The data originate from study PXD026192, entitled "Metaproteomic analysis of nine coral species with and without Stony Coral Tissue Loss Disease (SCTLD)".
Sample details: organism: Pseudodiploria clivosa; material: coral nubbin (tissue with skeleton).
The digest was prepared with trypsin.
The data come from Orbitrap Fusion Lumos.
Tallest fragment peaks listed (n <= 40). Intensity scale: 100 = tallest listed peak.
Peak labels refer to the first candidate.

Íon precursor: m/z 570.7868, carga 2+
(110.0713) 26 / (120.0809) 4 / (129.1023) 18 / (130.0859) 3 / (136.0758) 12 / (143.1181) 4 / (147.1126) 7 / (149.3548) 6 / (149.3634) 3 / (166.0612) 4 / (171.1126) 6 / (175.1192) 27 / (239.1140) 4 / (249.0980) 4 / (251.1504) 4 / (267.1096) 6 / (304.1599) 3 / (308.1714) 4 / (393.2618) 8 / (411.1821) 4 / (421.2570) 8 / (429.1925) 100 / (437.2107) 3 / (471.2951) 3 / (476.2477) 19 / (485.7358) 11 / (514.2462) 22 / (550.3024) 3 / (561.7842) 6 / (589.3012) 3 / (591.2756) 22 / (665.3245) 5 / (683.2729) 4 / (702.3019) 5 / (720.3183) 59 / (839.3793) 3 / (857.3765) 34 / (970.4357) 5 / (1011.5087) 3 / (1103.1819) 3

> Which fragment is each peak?
175.1192 is y1 +R, 476.2477 is y4 +SVN(deam), 591.2756 is y5 +D, 720.3183 is y6 +E, 857.3765 is y7 +H, 429.1925 is y7²⁺, 485.7358 is y8²⁺ +I, 514.2462 is y9²⁺ +G, 171.1126 is b2 +LG, 421.2570 is b4 +IH, 550.3024 is b5 +E, 665.3245 is b6 +D, 702.3019 is y6-H2O, 143.1181 is a2, 393.2618 is a4, 561.7842 is parent-H2O²⁺, 239.1140 is int HE-CO, 249.0980 is int HE-H2O, 251.1504 is int IH, 267.1096 is int HE, 308.1714 is int GIH, 110.0713 is imm. H

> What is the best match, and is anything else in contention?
{"LGIHEDSVN(deam)R": "probable, 95%"}

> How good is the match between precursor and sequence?
Taking 570.7858 as the calculated m/z, the error equals +1.7 ppm.

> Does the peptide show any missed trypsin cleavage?
None present.